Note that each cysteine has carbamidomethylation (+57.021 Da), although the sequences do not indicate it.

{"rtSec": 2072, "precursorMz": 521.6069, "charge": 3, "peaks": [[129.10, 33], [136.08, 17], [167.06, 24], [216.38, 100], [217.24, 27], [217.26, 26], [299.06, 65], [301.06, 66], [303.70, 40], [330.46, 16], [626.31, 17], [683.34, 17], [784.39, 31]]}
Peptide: SKYSLTVTGTYSQK - 0.60; or other - 0.40
Measured neutral mass: 1561.799 Da
Marked peaks: 129.10 = y1-H2O, 136.08 = Y immonium, 626.31 = y5, 683.34 = y6, 784.39 = y7

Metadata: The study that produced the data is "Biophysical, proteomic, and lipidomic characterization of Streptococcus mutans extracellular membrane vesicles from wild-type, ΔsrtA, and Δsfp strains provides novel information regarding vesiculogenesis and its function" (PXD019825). Biological source: Streptococcus mutans serotype C. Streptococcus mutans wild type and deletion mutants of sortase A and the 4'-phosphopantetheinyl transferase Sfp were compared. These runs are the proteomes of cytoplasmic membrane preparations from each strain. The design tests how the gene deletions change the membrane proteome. Recorded for this sample: material: cytoplasmic membrane; medium: Terleckyj defined medium; genotype: sfp deletion. The protein sample was treated with trypsin for digestion. MS instrument: Q Exactive HF.